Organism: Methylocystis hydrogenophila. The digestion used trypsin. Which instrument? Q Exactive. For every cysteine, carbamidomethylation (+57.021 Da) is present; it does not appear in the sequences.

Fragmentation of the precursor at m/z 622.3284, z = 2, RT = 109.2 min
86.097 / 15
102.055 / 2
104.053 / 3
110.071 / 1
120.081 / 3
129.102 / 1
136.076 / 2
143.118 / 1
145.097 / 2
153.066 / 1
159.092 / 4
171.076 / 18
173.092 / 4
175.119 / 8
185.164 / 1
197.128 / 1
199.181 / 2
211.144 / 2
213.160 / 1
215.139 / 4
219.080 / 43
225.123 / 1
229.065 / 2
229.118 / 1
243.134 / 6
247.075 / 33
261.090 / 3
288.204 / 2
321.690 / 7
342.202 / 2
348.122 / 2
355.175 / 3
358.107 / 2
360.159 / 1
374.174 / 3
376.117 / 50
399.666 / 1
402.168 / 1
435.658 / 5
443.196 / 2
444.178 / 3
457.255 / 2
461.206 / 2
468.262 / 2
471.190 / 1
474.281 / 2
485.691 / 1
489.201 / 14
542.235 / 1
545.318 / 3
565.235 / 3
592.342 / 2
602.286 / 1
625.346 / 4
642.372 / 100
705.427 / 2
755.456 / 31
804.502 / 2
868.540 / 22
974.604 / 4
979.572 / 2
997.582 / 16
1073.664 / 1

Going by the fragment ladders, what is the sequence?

Since the precursor at m/z 622.3284 has charge 2+, its neutral mass is 1242.642 Da.

y series from the C-terminal end, starting value H2O + H+ (19.018):
y1 175.119: +156.101 = R
y2 288.204: +113.085 = L/I
y3 474.281: +186.077 = W
y4 545.318: +71.037 = A
y5 642.372: +97.054 = P
y6 755.456: +113.084 = L/I
y7 868.540: +113.084 = L/I
y8 997.582: +129.042 = E
Intact peptide (MH+) less the final y ion: 246.07 = a mass that would fit D + M

b-ion ladder, read starting at the N-terminus, from a single proton (1.007):
b2 247.075: +246.068 = a mass that would fit D + M
b3 376.117: +129.042 = E
b4 489.201: +113.084 = L/I
b5 602.286: +113.085 = L/I

Putting the steps together: <246.068>ELLPAWLR. This is not a full sequence. L = Leu or Ile.

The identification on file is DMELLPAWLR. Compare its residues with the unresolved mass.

The gap of 246.068 is DM, calculated 246.067.
Its calculated mass is 1242.643 Da, and the precursor gives 1242.642.

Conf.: very high
Identified fragments: 175.119 [y1], 288.204 [y2], 474.281 [y3], 545.318 [y4], 642.372 [y5], 321.690 [y5^2], 755.456 [y6], 868.540 [y7], 997.582 [y8], 247.075 [b2], 376.117 [b3], 489.201 [b4], 602.286 [b5], 457.255 [y3-NH3], 625.346 [y5-NH3], 979.572 [y8-H2O], 229.065 [b2-H2O], 358.107 [b3-H2O], 471.190 [b4-H2O], 219.080 [a2], 348.122 [a3], 461.206 [a4], 211.144 [int LP], 215.139 [int EL-CO], 225.123 [int EL-H2O], 243.134 [int EL], 261.090 [int ME], 355.175 [int PAW], 374.174 [int MEL], 468.262 [int LPAW], 86.097 [L/I immonium], 102.055 [E immonium], 104.053 [M immonium], 159.092 [W immonium]